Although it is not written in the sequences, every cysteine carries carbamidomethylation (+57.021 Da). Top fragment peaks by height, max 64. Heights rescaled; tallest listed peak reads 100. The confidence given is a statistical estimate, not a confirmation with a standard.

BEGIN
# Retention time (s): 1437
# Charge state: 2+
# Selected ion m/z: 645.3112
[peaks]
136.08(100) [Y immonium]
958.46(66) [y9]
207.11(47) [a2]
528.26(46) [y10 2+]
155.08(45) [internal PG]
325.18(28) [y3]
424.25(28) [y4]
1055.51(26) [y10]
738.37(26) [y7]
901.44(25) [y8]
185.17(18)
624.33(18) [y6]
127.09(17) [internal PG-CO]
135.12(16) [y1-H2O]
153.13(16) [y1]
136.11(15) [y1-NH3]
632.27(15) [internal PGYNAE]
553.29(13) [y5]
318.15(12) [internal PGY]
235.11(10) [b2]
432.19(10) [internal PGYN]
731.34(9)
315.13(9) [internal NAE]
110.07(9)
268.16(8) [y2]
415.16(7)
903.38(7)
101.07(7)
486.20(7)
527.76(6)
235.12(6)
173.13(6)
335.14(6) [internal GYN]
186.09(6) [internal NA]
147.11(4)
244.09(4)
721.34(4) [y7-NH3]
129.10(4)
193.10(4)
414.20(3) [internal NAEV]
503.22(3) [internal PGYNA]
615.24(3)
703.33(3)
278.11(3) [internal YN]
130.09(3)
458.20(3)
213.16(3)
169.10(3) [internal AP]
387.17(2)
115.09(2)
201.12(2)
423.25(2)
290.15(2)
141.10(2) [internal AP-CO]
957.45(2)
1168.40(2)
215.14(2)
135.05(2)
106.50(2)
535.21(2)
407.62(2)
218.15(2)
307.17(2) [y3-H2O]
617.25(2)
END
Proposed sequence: YAPGYNAEVGDK(+6.02)
How sure: firm, 99%
PTMs: a heavy SILAC label on K12; Formula: C51[13C]6H82N14O20; Precursor mass error: +3.7 ppm; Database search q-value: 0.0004; Protein: NADH dehydrogenase [ubiquinone] 1 alpha subcomplex subunit 10, mitochondrial (Ndufa10, Q99LC3); Protein's organism: Mus musculus; Precursor neutral mass: 1288.608 Da; Residues whose order the peaks leave open: Y1-A2

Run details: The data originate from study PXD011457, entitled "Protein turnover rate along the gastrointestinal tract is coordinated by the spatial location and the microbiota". Species sampled: Mus musculus. Epithelial cells were lysed in boiling SDS buffer, digested with LysC by FASP and fractionated by SAX into pH fractions. Mucus samples were prepared by FASP with guanidinium chloride. Analysis was by nanoLC-MS/MS on a Q Exactive. Sample details: treatment: germ-free. Fragmentation type: HCD.